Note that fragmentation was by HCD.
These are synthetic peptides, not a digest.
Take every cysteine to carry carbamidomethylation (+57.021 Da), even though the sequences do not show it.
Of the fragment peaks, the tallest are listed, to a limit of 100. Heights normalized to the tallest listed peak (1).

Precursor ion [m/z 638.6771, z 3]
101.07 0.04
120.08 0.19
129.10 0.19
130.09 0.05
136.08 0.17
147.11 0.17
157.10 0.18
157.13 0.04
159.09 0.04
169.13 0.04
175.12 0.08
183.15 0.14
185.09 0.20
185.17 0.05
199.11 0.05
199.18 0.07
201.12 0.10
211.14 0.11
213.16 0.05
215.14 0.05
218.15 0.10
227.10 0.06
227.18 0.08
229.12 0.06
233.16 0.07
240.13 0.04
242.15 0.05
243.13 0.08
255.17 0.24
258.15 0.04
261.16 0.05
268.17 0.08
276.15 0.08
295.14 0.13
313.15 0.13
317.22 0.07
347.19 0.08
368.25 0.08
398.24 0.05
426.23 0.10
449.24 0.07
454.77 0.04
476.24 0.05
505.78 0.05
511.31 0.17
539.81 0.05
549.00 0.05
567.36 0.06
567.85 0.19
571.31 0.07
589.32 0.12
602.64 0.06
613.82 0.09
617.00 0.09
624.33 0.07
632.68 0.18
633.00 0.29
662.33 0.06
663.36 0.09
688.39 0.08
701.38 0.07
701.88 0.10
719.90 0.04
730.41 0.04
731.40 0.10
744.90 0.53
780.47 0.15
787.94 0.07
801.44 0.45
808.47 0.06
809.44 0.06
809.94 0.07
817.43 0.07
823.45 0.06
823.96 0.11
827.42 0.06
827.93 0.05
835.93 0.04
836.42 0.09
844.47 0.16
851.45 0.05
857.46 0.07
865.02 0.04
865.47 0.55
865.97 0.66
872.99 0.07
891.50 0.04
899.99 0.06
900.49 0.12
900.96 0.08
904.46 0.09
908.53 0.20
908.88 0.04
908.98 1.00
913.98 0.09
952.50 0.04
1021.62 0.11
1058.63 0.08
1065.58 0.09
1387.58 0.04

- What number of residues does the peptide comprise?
  Residue count: 17.

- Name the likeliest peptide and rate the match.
  PSQISLRDLSEVLEAEK
Confidence: firm
Other contenders: none in contention

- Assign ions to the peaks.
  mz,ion
101.07,Q immonium
129.10,y1-H2O
130.09,y1-NH3
147.11,y1
157.10,a2
185.09,b2
185.17,int. VL-CO
201.12,int. IS
213.16,int. VL
215.14,int. LE-CO
229.12,int. DL
242.15,int. QI
243.13,int. LE
258.15,y2-H2O
276.15,y2
295.14,b3-H2O
313.15,b3
347.19,y3
398.24,a4
426.23,b4
449.24,b8++
476.24,y4
505.78,b9++
571.31,y5-H2O
589.32,y5
613.82,b11++
632.68,precursor-H2O+++
633.00,precursor-NH3+++
663.36,b12++
688.39,y6
701.38,y12++
701.88,y12++ 13C
719.90,b13++
744.90,y13++
801.44,y14++
817.43,y7
865.47,y15++
865.97,y15++ 13C
899.99,y16-H2O++
900.49,y16-H2O++ 13C
904.46,y8
908.98,y16++